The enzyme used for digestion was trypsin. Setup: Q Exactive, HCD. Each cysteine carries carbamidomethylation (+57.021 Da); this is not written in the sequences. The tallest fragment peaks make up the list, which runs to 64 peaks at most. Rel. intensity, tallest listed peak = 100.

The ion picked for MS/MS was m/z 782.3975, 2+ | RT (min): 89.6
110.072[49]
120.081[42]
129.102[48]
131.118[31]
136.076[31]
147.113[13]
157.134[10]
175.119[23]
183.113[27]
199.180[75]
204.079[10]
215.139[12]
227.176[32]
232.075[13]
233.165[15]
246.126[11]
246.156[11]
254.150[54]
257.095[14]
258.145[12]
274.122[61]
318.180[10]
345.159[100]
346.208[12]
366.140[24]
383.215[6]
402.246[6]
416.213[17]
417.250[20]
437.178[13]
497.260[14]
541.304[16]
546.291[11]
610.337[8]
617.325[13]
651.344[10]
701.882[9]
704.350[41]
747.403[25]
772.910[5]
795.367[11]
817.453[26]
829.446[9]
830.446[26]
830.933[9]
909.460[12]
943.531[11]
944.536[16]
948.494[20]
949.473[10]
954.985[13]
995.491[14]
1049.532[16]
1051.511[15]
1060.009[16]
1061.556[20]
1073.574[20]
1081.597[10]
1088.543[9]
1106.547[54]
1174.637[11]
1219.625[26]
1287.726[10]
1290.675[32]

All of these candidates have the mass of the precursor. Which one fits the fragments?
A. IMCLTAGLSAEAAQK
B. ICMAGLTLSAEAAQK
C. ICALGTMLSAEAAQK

C - ICALGTMLSAEAAQK. b and y ions matched to peaks: 7 for A, 9 for B and 14 for C.

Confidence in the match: 99%
Labelled peaks:
345.159	b3
274.122	b2
1106.547	y11
129.102	y1-H2O
704.350	y7
1290.675	y13
817.453	y8
1219.625	y12
948.494	y9
417.250	y4
1049.532	y10
497.260	b5-H2O
617.325	y6
147.113	y1
346.208	y3
258.145	y2-NH3
246.126	a2
546.291	y5
1088.543	y11-H2O